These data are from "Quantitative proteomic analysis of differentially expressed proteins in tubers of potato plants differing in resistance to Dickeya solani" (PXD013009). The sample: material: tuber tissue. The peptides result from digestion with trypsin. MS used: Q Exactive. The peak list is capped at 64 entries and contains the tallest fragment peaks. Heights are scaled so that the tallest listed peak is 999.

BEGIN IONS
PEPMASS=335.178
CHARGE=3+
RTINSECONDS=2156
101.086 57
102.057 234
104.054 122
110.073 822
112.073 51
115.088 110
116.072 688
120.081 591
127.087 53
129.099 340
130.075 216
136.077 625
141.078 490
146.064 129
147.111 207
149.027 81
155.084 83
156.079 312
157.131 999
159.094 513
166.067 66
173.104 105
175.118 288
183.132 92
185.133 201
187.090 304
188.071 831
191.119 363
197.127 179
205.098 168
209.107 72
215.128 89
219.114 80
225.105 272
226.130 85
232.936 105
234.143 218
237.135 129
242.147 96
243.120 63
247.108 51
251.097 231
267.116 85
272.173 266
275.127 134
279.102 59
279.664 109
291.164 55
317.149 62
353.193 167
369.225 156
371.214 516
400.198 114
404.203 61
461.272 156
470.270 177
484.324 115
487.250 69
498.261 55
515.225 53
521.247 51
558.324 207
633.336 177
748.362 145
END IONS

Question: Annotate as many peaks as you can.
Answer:
Imm-H: 110.073
Imm-Y: 136.077
y1+: 147.111
a2+: 157.131
y2+: 234.143
y3-H2O+: 353.193
internal-YVH: 400.198
y4+: 470.270
internal-DYVH: 515.225
b6+: 633.336
y6+: 748.362

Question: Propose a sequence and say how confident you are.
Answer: {"ALADYVHSK": 0.98}